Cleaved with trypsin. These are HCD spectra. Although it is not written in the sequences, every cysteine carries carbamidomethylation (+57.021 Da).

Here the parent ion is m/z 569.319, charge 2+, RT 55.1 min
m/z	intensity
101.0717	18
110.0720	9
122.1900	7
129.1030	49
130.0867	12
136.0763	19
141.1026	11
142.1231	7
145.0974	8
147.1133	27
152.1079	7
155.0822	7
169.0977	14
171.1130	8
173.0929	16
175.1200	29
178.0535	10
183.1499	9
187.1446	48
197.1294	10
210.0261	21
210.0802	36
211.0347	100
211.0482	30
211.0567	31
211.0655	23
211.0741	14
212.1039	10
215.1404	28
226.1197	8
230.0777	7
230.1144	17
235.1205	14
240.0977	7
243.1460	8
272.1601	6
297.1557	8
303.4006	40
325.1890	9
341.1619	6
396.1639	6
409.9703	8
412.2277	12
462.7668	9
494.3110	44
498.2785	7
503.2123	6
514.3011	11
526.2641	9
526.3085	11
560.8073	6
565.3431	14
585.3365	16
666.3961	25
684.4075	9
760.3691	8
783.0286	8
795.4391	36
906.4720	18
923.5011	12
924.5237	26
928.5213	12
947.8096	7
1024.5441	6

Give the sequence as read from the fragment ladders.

The neutral mass of the precursor (m/z 569.319, 2+) is 1136.623 Da.

y ladder as read from the C-terminus, with water plus a proton (19.018) as the base:
y1 147.1133: +128.0955 = K
y? 494.3110: +347.1977 = residues left unassigned
y? 565.3431: +71.0321 = A
y? 666.3961: +101.0530 = T
y? 795.4391: +129.0430 = E
y? 923.5011: +128.0620 = Q
y? 1024.5441: +101.0430 = T
From the final y ion to the whole peptide (MH+): 113.09 = L/I

Partial sequence: LTQETA<gap 347.1977>K. Each L may be isoleucine.

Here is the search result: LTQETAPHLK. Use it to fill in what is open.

347.1977 = PHL (calculated 347.196)
Peptide mass: 1136.619 Da (calculated).

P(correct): 99%
Fragment annotation:
m/z 101.0717: immonium Q
m/z 110.0720: immonium H
m/z 129.1030: y1-H2O
m/z 130.0867: y1-NH3
m/z 147.1133: y1
m/z 187.1446: a2
m/z 197.1294: b2-H2O
m/z 215.1404: b2
m/z 325.1890: b3-H2O
m/z 494.3110: y4
m/z 560.8073: p-NH3++
m/z 565.3431: y5
m/z 666.3961: y6
m/z 795.4391: y7
m/z 906.4720: y8-NH3
m/z 923.5011: y8
m/z 1024.5441: y9